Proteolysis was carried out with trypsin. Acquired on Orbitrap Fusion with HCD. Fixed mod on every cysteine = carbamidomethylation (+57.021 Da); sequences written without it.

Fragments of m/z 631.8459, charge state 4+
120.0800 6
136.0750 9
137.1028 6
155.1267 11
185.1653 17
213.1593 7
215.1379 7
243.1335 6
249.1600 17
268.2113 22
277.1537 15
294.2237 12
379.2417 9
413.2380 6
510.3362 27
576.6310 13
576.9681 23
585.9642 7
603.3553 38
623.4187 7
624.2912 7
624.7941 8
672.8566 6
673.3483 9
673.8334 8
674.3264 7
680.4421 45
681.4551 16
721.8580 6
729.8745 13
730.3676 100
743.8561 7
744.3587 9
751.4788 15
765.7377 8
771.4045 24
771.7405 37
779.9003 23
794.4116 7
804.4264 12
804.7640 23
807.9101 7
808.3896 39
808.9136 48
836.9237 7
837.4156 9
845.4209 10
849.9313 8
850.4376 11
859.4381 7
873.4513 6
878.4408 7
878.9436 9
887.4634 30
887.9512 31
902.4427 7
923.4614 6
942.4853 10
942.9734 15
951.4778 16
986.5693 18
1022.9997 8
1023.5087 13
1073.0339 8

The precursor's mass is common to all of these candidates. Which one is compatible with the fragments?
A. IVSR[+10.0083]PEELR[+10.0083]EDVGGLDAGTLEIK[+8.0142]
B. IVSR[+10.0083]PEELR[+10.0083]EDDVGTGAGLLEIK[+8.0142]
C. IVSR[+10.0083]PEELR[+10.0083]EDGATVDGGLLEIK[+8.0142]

Choice B (IVSR[+10.0083]PEELR[+10.0083]EDDVGTGAGLLEIK[+8.0142]). b and y ions with a match: 7 for A, 13 for B and 10 for C.

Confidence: 98%
Fragment annotation: b(12) 2+ 730.37; y(6) 680.44; y(21) 3+ isotope 771.74; y(4) 510.34; y(21) 3+ 771.40; b(13) 2+ 779.90; y(22) 3+ isotope 804.76; y(2) 268.21; a(2) 185.17; b(18) 2+ 951.48; y(7) 751.48; y(22) 3+ 804.43; y(1) 155.13; b(15)-H2O 2+ isotope 850.44; y(3)-H2O 379.24; b(16)-H2O 2+ isotope 878.94; b(15)-H2O 2+ 849.93; b(2) 213.16; b(16)-H2O 2+ 878.44; y(5) 623.42; internal EL-CO 215.14; internal EL 243.13; b(12)-NH3 2+ 721.86; internal GLLE 413.24; b(11) 2+ 672.86